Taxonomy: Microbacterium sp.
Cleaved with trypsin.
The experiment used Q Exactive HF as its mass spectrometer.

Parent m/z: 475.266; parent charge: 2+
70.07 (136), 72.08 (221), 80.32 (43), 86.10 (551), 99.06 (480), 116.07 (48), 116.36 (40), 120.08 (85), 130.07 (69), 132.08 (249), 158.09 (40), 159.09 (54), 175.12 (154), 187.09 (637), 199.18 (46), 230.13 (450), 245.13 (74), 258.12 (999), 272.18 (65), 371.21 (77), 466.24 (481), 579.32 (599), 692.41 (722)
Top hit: AWLIGFSR
How sure: 0.99
Modified residues: none | Formula: C46H68N12O10 | Share of listed intensity explained: 68% | Cleavages seen: 4 of 7 | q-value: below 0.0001 | Measured neutral mass: 948.517 Da | Residues whose order the peaks leave open: A1-W2, G5-S7
Ion assignments:
258.12  b2
692.41  y6
579.32  y5
86.10  immonium L/I
466.24  y4
230.13  a2
175.12  y1
120.08  immonium F
371.21  b3
245.13  y2-NH3
159.09  immonium W
158.09  y1-NH3